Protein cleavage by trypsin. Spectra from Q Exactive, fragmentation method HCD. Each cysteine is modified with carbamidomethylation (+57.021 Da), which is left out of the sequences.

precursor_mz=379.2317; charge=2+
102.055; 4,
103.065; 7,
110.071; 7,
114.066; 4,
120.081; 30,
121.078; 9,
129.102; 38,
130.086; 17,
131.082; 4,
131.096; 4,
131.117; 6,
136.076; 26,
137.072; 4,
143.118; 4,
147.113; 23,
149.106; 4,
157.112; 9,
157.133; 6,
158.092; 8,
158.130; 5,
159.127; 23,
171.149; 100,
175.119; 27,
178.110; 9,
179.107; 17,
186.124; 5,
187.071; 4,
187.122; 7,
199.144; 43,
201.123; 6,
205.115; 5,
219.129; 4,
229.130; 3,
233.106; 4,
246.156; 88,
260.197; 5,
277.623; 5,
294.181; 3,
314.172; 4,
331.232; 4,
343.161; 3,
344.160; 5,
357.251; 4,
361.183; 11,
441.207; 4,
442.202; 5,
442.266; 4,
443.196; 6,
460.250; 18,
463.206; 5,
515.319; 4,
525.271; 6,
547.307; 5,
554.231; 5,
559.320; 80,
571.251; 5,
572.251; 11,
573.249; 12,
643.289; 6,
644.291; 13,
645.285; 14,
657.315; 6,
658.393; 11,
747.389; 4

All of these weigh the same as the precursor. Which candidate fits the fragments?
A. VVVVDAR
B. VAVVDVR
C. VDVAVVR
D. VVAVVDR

Answer: A (VVVVDAR).

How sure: 99%
Fragment assignments:
mz,ion
158.092,y1-NH3
171.149,a2
175.119,y1
187.071,int. DA
199.144,b2
229.130,y2-NH3
246.156,y2
314.172,int. VVD
344.160,y3-NH3
361.183,y3
460.250,y4
559.320,y5
658.393,y6